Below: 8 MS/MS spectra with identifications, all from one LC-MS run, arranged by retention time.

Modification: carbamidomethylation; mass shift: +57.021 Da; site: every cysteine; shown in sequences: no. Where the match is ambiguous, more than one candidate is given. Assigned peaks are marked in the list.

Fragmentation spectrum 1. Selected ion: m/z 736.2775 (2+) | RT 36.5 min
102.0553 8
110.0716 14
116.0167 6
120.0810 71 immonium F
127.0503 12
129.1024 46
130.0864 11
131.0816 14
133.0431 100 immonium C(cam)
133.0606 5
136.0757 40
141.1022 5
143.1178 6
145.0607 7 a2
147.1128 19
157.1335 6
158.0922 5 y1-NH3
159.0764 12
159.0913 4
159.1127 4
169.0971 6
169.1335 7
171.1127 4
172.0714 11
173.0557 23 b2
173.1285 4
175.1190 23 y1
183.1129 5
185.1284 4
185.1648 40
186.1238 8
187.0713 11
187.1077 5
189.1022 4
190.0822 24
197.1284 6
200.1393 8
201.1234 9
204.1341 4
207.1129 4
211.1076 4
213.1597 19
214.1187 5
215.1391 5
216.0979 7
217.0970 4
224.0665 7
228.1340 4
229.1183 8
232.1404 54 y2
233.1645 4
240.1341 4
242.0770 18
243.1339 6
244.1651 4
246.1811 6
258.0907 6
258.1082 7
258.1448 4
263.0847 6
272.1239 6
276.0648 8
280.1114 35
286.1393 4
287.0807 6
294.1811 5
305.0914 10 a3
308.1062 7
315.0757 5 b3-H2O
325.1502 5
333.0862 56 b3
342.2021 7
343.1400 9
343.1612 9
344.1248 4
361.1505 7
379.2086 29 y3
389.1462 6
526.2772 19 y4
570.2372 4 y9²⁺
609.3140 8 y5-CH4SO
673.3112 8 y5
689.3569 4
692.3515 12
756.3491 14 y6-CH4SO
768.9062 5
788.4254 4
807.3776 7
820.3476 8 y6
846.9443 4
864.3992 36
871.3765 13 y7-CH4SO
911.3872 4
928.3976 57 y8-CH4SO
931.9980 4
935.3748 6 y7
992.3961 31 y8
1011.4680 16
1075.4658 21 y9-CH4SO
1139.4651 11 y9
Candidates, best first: {"GDCFGDM[+15.9949]M[+15.9949]FFGR": "very strong"}
Molecular formula: C62H86N16O20S3
Calculated monoisotopic mass: 1470.5366 Da
Intensity explained: 45%
Protein: Homoserine dehydrogenase (hom, L7VKY5)
Measured neutral mass: 1470.540 Da

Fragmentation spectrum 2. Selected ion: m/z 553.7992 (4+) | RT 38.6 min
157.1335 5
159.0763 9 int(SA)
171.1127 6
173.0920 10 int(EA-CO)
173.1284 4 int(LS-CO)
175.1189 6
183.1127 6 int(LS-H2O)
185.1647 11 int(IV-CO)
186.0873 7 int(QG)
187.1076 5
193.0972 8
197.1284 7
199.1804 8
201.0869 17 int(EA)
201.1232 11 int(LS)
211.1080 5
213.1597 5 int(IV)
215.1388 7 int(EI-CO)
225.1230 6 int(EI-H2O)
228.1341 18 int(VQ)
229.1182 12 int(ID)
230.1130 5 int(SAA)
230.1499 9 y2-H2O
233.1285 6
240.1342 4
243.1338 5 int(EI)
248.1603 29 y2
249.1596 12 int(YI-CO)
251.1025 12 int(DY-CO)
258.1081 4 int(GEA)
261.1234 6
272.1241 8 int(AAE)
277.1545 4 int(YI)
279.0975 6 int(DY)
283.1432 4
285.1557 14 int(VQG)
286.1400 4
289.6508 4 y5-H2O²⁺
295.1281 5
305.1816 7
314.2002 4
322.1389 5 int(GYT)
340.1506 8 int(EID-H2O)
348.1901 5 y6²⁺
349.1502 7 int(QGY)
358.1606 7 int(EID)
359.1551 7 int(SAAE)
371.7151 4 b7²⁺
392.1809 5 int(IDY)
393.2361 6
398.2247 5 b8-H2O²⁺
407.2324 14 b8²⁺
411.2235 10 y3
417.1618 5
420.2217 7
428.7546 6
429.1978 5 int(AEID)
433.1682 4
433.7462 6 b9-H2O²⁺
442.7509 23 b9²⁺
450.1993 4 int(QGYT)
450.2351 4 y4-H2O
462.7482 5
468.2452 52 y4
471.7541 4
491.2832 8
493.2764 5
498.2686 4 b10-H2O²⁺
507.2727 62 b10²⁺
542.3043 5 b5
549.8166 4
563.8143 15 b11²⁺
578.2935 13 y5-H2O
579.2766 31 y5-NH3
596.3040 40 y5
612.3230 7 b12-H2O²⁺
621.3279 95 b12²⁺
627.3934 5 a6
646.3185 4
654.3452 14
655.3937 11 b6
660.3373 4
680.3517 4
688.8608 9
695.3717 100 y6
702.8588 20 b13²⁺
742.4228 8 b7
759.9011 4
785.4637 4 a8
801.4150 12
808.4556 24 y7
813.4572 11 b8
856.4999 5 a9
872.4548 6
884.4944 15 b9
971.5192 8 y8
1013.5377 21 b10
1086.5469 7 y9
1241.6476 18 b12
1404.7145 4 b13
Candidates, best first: {"KRGEALSAAEIDYIVQGYTK": "very strong"}
Molecular formula: C98H158N26O32
Calculated monoisotopic mass: 2211.1535 Da
Intensity explained: 82%
Protein: Pyrimidine-nucleoside phosphorylase (Cthe_0678, A3DD84)
Measured neutral mass: 2211.168 Da

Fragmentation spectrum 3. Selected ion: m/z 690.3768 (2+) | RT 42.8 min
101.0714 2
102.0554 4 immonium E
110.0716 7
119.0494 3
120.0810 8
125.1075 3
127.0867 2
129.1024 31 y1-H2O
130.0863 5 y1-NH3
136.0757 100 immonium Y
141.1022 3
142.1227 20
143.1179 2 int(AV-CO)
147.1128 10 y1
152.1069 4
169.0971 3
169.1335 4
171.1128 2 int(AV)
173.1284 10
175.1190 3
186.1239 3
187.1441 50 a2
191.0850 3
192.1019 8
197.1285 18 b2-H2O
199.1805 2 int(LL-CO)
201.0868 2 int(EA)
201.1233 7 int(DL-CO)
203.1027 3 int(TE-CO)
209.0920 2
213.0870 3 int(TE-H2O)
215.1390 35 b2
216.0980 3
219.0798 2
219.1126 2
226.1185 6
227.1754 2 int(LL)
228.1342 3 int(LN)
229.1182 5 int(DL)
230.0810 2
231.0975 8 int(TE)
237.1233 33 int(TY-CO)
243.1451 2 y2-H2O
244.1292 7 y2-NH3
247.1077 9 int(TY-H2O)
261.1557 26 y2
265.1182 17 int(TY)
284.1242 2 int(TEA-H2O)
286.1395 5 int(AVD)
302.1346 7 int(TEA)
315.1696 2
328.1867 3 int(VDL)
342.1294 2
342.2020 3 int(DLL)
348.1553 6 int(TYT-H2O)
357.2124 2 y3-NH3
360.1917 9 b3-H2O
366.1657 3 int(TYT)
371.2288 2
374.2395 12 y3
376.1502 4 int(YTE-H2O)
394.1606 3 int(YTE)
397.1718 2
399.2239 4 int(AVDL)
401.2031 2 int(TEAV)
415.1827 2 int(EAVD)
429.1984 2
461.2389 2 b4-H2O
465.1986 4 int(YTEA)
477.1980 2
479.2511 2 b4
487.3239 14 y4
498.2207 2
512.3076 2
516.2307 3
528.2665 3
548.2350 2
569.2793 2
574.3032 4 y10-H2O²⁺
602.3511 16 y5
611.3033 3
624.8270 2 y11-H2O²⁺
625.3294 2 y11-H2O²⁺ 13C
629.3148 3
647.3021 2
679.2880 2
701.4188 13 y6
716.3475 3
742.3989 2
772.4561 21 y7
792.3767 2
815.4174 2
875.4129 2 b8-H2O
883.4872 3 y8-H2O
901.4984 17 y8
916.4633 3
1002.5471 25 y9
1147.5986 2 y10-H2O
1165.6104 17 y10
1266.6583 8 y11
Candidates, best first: {"ITYTEAVDLLNK": "very strong"}
Molecular formula: C62H102N14O21
Calculated monoisotopic mass: 1378.7344 Da
Intensity explained: 80%
Protein: Asparagine--tRNA ligase (asnS, B5Y849)
Measured neutral mass: 1378.739 Da

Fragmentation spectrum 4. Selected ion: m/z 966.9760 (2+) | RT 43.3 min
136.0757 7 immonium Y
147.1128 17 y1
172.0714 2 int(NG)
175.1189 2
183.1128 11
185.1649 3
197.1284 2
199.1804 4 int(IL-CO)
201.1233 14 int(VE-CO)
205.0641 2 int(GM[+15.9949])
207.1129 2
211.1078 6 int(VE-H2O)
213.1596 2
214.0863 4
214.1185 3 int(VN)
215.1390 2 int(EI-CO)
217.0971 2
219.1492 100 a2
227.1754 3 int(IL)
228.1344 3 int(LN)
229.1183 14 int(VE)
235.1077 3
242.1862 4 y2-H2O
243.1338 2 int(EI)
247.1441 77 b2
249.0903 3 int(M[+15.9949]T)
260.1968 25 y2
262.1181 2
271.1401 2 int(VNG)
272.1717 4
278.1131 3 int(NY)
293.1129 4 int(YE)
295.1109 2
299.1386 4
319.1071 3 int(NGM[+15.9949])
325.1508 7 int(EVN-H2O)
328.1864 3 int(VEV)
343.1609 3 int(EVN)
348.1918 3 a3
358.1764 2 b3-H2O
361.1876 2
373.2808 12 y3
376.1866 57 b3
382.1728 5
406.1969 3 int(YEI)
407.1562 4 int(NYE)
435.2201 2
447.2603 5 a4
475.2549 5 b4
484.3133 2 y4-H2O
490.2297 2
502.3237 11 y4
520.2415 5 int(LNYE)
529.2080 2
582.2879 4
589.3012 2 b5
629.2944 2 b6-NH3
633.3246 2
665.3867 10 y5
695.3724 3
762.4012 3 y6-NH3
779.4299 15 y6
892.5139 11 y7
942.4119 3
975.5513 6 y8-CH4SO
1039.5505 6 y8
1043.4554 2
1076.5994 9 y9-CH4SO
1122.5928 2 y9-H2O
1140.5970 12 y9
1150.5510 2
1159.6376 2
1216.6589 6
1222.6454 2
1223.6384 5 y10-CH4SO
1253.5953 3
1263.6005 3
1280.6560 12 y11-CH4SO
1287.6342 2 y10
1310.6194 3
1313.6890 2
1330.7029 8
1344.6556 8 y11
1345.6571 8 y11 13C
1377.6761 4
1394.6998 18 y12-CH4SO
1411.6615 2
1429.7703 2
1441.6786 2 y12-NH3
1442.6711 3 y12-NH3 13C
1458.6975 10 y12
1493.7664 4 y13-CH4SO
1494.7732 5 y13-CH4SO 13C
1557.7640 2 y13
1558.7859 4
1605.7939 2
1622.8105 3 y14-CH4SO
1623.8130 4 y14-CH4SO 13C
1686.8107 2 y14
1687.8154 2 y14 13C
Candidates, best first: {"FVEVNGM[+15.9949]TM[+15.9949]LNYEILK": "very strong"}
Molecular formula: C86H137N19O27S2
Calculated monoisotopic mass: 1931.9373 Da
Intensity explained: 84%
Protein: Lipoprotein (Cthe_1098, A3DEF1)
Measured neutral mass: 1931.937 Da

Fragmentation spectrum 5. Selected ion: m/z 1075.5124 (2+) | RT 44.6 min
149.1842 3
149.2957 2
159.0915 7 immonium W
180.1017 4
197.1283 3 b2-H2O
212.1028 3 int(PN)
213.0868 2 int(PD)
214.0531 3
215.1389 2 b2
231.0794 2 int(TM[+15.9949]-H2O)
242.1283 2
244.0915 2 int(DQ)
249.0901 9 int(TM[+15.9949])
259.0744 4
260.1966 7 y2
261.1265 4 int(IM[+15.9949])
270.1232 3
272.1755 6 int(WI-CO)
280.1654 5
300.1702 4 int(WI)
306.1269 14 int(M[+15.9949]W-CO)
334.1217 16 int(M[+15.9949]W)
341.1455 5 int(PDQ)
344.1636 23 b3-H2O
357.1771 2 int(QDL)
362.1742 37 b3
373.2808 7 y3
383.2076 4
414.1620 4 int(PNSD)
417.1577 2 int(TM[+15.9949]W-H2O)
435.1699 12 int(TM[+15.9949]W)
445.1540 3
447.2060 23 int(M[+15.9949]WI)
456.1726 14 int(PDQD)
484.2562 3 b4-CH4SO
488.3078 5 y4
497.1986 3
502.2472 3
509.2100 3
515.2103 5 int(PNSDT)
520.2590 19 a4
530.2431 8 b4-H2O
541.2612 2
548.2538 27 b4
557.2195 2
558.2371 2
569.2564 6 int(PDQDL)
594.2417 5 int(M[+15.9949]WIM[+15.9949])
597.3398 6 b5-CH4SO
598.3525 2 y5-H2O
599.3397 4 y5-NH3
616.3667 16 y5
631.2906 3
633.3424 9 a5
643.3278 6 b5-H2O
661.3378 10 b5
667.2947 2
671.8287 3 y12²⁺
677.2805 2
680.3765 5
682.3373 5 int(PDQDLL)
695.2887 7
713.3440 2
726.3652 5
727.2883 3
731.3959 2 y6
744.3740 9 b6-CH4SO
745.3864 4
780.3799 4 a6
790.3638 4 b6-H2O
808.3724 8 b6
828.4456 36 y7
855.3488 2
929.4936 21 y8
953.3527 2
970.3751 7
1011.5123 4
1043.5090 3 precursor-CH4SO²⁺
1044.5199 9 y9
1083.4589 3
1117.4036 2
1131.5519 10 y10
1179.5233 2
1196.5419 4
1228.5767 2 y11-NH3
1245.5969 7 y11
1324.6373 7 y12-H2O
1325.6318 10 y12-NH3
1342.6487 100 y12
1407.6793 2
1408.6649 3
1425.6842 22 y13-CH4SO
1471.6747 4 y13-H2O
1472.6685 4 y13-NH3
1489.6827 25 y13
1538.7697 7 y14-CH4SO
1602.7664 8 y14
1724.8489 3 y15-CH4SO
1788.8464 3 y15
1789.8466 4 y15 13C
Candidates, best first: {"LTM[+15.9949]WIM[+15.9949]PNSDTPDQDLLK": "very strong"}
Molecular formula: C93H148N22O32S2
Calculated monoisotopic mass: 2149.0071 Da
Intensity explained: 86%
Protein: Extracellular solute-binding protein family 1 (Cthe_1020, A3DE73)
Measured neutral mass: 2149.010 Da

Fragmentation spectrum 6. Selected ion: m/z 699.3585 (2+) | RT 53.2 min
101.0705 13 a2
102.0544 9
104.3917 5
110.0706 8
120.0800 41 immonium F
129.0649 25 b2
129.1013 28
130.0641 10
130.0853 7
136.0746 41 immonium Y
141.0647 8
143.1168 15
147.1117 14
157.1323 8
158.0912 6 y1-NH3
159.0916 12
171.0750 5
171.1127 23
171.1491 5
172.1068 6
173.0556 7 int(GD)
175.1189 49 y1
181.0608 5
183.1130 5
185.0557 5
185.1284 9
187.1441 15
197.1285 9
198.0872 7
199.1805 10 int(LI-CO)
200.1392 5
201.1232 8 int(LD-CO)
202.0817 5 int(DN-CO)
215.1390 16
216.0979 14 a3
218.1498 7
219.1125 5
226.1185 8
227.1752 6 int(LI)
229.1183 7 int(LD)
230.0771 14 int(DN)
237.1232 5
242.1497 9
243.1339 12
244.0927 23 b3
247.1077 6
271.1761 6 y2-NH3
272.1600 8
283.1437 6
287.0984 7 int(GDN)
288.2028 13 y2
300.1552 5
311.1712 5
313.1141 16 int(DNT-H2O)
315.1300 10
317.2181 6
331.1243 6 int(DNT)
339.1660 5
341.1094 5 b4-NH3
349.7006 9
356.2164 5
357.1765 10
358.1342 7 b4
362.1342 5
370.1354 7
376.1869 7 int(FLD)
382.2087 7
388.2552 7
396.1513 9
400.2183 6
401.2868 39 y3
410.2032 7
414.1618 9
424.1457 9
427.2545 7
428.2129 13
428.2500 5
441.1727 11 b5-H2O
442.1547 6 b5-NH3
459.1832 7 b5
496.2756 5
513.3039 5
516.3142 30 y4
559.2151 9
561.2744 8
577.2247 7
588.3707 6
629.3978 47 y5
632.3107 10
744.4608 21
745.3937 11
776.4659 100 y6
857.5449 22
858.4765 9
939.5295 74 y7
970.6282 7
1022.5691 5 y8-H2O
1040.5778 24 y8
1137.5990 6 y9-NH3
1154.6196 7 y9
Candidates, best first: {"AGDNTYFLDLIR": "very strong"}
Molecular formula: C63H96N16O20
Calculated monoisotopic mass: 1396.6987 Da
Intensity explained: 55%
Protein: PpiC-type peptidyl-prolyl cis-trans isomerase (Cthe_0351, A3DCB0)
Measured neutral mass: 1396.702 Da
Probably co-isolated: EIIALLLAGGQGSR (2+), giving b2 = 243.1339 | b3 = 356.2164 | b4 = 427.2545 | y6 = 561.2744 | y7 = 632.3107 | y8 = 745.3937 | y9 = 858.4765

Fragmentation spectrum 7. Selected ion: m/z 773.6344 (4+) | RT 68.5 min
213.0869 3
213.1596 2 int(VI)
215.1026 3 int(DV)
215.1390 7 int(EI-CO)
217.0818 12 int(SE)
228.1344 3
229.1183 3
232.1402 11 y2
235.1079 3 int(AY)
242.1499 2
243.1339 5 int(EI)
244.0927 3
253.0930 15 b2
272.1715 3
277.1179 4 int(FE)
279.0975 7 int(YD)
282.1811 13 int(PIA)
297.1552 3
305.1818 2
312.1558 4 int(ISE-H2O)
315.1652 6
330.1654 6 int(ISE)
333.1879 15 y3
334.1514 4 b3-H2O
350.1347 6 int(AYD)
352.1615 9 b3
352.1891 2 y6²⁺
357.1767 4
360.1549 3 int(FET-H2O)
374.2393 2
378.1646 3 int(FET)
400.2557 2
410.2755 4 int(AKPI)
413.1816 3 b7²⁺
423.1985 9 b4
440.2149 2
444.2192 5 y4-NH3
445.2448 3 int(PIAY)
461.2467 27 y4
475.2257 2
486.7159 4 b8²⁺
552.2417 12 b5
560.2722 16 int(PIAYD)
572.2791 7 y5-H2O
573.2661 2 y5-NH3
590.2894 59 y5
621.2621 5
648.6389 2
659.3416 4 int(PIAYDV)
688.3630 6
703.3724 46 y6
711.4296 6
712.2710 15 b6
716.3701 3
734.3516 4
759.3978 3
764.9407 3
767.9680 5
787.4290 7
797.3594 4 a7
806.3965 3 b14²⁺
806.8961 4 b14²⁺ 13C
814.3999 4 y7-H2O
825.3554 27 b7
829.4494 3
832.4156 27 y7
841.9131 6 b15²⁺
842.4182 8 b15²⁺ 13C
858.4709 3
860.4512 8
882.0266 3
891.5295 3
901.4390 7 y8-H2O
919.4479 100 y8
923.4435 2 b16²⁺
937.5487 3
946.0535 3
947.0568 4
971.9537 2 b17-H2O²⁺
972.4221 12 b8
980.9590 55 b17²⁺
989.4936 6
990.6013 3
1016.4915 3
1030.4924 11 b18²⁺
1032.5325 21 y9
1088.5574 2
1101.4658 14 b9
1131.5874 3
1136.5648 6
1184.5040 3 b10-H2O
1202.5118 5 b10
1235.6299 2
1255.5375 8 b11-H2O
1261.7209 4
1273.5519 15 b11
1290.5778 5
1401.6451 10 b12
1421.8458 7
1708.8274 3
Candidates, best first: {"HDVAECIFETAKPIAYDVISEIEQTGR": "very strong"}
Molecular formula: C135H211N35O46S
Calculated monoisotopic mass: 3090.4968 Da
Intensity explained: 81%
Protein: sulfate adenylyltransferase (Cthe_2537, A3DIG0)
Measured neutral mass: 3090.508 Da

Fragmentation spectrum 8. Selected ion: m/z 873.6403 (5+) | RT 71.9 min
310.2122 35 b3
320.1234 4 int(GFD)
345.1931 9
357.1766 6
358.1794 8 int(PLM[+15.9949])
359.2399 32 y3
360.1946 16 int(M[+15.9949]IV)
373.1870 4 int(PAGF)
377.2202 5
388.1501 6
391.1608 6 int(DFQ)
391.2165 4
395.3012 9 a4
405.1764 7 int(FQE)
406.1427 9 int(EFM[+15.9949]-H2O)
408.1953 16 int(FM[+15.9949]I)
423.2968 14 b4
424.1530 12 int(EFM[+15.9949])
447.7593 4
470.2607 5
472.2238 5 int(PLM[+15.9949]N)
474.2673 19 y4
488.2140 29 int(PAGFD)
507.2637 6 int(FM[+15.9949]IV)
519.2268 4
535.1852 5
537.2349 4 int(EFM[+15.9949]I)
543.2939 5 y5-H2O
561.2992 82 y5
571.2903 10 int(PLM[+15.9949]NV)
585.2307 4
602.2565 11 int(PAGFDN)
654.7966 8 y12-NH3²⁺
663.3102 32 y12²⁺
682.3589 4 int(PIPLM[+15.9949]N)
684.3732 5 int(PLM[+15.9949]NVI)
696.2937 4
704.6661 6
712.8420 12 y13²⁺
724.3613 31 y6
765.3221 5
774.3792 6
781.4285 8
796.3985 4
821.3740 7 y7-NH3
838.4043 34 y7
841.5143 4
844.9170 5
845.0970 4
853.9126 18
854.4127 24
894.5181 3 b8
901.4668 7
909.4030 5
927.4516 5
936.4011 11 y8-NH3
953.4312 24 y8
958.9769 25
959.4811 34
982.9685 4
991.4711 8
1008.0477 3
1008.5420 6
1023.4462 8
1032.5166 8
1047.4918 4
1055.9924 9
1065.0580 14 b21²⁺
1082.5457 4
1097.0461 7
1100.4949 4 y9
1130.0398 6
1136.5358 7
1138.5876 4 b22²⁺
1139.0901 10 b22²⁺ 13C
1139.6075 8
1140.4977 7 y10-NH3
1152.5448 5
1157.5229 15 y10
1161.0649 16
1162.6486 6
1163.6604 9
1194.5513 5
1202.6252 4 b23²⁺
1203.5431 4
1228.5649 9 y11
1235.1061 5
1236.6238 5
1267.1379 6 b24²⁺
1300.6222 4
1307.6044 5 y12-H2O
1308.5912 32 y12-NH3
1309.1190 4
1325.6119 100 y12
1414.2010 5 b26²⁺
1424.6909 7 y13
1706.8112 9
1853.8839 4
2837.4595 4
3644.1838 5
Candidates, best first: {"VLPIPLM[+15.9949]NVINGGVHADSGLDFQEFM[+15.9949]IVPAGFDNYSDALR": "strong"}
Molecular formula: C196H299N49O60S2
Calculated monoisotopic mass: 4363.1293 Da
Intensity explained: 66%
Protein: Enolase (eno, B5Y9E0)
Measured neutral mass: 4363.165 Da

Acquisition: A cellulose-degrading, methane-producing microbial consortium (SEM1b) enriched from a biogas reactor was grown on spruce cellulose and sampled over its life cycle at eight time points in triplicate flasks. Metaproteomics, with metatranscriptomics and metabolomics, was used to estimate absolute protein and RNA levels and protein-to-RNA ratios per population over time. Sample details: organism: SEM1b microbial consortium (Ruminiclostridium thermocellum, Coprothermobacter proteolyticus, Methanothermobacter thermautotrophicus and others); material: cells from culture; medium: spruce cellulose medium; time: 23 h. Proteins were digested with trypsin. The spectra come from Q Exactive, and fragmentation was by HCD.